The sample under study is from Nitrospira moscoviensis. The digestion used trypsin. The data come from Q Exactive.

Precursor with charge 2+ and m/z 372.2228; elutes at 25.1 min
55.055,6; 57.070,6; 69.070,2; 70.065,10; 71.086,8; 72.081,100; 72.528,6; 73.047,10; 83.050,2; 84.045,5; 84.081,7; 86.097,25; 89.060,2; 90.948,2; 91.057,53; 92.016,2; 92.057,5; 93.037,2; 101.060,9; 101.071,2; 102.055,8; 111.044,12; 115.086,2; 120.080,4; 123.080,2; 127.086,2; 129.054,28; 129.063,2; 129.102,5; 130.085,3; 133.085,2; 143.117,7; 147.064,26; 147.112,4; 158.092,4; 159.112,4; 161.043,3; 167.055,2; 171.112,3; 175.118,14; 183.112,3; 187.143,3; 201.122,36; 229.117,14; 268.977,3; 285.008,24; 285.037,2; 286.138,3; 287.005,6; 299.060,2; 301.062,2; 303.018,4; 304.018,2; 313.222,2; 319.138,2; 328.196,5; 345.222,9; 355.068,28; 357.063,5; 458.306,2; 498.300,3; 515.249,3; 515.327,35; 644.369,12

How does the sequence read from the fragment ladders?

For the precursor at m/z 372.2228 in charge state 2+, the neutral mass is 742.431 Da.

Reading from the C-terminal end, the y series starts at water plus a proton (19.018):
y1 175.118: +156.100 = R
y3 345.222: +170.104 = a gap, perhaps A + V, or G + L/I
y4 458.306: +113.084 = L/I
y5 515.327: +57.021 = G
y6 644.369: +129.042 = E
MH+ exceeds the last y ion by 99.07, corresponding to V

The b-ion series, read from the N-terminus, with a start of 1.007 (one proton):
b2 229.117: +228.110 = a gap, perhaps D + L/I, or E + V, or M + P
b3 286.138: +57.021 = G

Putting the steps together: VEGL(170.104 Da)R. This is not a full sequence. L is written for L/I.

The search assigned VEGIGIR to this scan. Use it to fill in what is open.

170.104 = GI (calculated 170.106)
Peptide mass: 742.434 Da (calculated).

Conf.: confident, 98%
Matched peaks:
imm. V 72.08
imm. E-H2O 84.05
imm. L/I 86.10
imm. E 102.06
internal GI-CO 143.12
y1-NH3 158.09
internal GI 171.11
y1 175.12
a2 201.12
b2 229.12
b3 286.14
y3-NH3 328.20
y3 345.22
y4 458.31
y5-NH3 498.30
y5 515.33
y6 644.37